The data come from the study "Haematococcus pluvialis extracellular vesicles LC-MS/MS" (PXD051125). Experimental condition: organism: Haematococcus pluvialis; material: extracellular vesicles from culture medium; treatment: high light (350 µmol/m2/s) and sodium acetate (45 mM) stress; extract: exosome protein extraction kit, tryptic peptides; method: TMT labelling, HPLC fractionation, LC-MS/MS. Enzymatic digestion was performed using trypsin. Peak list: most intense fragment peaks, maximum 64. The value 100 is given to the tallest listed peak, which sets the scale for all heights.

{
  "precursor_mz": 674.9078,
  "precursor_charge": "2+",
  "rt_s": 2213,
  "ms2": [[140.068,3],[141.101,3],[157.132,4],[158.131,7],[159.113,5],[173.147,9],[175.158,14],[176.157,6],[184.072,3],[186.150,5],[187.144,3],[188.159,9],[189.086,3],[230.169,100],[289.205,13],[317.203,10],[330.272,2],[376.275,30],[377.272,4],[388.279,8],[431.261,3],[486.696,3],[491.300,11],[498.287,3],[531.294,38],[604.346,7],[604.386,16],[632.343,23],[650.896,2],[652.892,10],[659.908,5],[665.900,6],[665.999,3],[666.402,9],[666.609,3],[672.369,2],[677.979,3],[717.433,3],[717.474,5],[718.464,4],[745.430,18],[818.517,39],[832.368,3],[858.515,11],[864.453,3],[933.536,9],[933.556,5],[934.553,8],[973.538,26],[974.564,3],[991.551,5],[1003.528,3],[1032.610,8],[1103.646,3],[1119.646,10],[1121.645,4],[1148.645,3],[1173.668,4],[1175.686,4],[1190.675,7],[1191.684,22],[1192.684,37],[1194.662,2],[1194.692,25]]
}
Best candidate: (+229.16)-SVDTLLDK(+229.16)
Posterior probability: 99%
Modified residues: a TMT 6/10/11-plex tag on the N-terminus and a TMT 6/10/11-plex tag on K8
Calculated mass: 1347.8015 Da
Precursor error: -0.4 ppm
Intensity explained: 59%
Bond coverage: 7 of 7
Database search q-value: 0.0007
Protein: Eukaryotic translation initiation factor 2 subunit beta (HaLaN_18203, A0A699ZIS4)
Residues: 183-190
Precursor neutral mass: 1347.801 Da
Fragment matches:
cleaved tag 230.17
a1+ 289.21
b1+ 317.20
y1+ 376.28
a2+ 388.28
y2+ 491.30
b3+ 531.29
a4+ 604.35
y3+ 604.39
b4+ 632.34
precursor-H2O++ 665.90
precursor-NH3++ 666.40
a5+ 717.43
y4+ 717.47
b5+ 745.43
y5+ 818.52
b6+ 858.52
y6+ 933.54
b7+ 973.54
y7+ 1032.61